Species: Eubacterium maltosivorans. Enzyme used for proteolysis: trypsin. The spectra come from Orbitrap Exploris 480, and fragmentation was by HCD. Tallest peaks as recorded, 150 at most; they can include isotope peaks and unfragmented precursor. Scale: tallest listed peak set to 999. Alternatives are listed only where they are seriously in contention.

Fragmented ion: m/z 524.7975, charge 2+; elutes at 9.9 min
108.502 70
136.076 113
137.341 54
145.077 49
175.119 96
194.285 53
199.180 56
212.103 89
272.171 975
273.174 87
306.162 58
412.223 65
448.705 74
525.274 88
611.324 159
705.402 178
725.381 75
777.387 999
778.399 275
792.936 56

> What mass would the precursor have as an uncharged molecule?
1047.580 Da, where the mass equals 2 times (m/z − 1.00728).

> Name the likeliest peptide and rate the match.
ILPNPNQPR, very high

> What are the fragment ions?
272.171: y2
611.324: y5
175.119: y1
212.103: internal-PN
273.174: y2 13C
306.162: y5++
199.180: a2